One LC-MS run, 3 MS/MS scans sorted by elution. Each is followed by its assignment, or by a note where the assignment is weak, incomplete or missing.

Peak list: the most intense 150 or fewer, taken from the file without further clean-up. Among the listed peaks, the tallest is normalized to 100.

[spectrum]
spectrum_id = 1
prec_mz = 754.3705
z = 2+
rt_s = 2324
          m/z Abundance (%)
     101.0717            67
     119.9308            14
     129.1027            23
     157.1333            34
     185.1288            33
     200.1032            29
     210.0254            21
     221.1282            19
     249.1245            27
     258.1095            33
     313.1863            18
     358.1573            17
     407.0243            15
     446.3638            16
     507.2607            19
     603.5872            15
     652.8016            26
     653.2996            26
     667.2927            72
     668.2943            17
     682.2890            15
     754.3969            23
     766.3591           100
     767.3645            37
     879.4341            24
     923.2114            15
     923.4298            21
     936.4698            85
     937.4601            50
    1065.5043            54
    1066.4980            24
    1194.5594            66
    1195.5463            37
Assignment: IAQEEGIVC(cam)C(cam)SIK via the M+1 peak
Confidence in the match: almost certain
Monoisotopic mass: 1505.7218 Da; Matched intensity: 70%; Measured neutral mass: 1506.726 Da (M+1 peak)
Ions assigned:
- y6, 766.36
- y8, 936.47
- y5, 667.29
- imm(Q), 101.07
- y10, 1194.56
- y9, 1065.50
- y6 isotope, 767.36
- a2, 157.13
- b2, 185.13
- internal QE, 258.11
- internal AQ, 200.10
- y11-NH3²⁺, 653.30
- y11-H2O²⁺, 652.80
- y7, 879.43
- y1-H2O, 129.10
- y4, 507.26
- b3, 313.19
- y5 isotope, 668.29

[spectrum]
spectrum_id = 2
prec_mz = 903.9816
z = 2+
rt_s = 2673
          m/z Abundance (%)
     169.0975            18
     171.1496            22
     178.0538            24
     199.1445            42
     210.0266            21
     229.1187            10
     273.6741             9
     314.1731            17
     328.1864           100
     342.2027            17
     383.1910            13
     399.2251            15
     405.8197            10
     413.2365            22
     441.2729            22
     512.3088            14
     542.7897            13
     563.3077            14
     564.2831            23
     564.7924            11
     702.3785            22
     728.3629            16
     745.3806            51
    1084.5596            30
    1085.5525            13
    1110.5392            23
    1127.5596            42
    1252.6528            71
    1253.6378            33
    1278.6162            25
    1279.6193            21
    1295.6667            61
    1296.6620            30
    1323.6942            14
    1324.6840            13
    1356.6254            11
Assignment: VVEIAPAPGLDPETR(cit)NK
Confidence in the match: more likely than not
Other possibilities: VVEIAPAPGLDPETRN(deam)K - less likely
Measured neutral mass: 1805.949 Da
Ions assigned (top candidate):
- b3, 328.19
- y12, 1295.67
- y6, 745.38
- y10, 1127.56
- b2, 199.14
- y12 isotope, 1296.66
- y12-NH3, 1278.62
- y10-NH3, 1110.54
- y10²⁺, 564.28
- b4, 441.27
- a2, 171.15
- internal VEIA, 413.24
- y12-NH3 isotope, 1279.62
- internal AP, 169.10
- internal VEI, 342.20
- internal EIA, 314.17
- y6-NH3, 728.36
- b5, 512.31
- internal PGLD, 383.19
- internal VE, 229.12

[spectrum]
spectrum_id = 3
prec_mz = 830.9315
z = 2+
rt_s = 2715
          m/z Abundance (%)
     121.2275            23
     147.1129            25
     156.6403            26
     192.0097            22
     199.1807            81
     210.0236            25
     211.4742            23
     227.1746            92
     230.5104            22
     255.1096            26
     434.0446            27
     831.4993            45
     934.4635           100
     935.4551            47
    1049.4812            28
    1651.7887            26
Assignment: LLIDRDPDGAVN(deam)YAK
Confidence in the match: about even
Other possibilities: LLIDRDPDGAVNYAK via the M+1 peak - less likely
Measured neutral mass: 1659.848 Da
Ions assigned (top candidate):
- b2, 227.17
- a2, 199.18
- y9, 935.46
- y1, 147.11

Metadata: The enzyme used for digestion was trypsin. Data were collected with HCD fragmentation on Q Exactive.